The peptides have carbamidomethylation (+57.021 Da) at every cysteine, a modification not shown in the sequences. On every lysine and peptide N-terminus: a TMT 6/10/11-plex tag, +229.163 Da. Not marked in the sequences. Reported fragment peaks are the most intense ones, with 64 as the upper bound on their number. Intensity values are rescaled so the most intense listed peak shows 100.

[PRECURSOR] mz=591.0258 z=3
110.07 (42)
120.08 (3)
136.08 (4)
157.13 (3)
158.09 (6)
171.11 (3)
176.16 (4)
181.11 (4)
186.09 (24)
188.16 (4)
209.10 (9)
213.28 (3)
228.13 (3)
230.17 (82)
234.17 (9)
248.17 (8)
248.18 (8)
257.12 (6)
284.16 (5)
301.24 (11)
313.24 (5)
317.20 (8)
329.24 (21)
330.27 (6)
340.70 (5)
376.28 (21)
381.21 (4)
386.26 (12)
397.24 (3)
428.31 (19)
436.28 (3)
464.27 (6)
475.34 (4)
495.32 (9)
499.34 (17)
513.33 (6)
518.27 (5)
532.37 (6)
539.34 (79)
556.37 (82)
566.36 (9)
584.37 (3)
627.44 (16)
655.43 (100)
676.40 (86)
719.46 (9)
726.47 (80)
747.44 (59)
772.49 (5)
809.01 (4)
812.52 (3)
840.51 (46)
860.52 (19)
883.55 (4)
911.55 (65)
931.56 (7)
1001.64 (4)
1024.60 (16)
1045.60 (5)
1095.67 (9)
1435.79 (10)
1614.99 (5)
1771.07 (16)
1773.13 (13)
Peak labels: 539.34 is y2 +KY | 676.40 is y3 +H | 747.44 is y4 +A | 860.52 is y5 +L | 931.56 is y6 +A | 1045.60 is y7 +N | 329.24 is b1 +V | 428.31 is b2 +V | 499.34 is b3 +A | 556.37 is b4 +G | 655.43 is b5 +V | 726.47 is b6 +A | 840.51 is b7 +N | 911.55 is b8 +A | 1095.67 is b10 +LA | 301.24 is a1 | 627.44 is a5 | 812.52 is a7 | 883.55 is a8 | 1771.07 is precursor | 158.09 is int(AN-CO) | 171.11 is int(VA) | 181.11 is int(AH-CO) | 186.09 is int(AN) | 209.10 is int(AH) | 228.13 is int(VAG) | 257.12 is int(ANA) | 495.32 is int(HK) | 566.36 is int(AHK) | 110.07 is immonium H | 136.08 is immonium Y | 230.17 is intact tag
Top hit: VVAGVANALAHKY
Estimated probability: 0.99
Modified residues: only the fixed ones
Theoretical neutral mass: 1770.0558 Da
Share of listed intensity explained: 82%
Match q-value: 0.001
Neutral mass: 1770.056 Da
Specificity: one end was not made by the enzyme
Stretches of unproven order: K12-Y13

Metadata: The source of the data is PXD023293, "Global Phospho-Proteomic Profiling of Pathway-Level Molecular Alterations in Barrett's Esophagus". The sample is from Homo sapiens. Sample details: material: esophageal biopsy; multiplexed: Barrett's esophagus, paired adjacent normal and non-Barrett's control biopsies. Digest: trypsin. The instrument was Q Exactive HF-X. Multiply charged fragments may be listed at their singly charged m/z, since the data were charge-deconvoluted.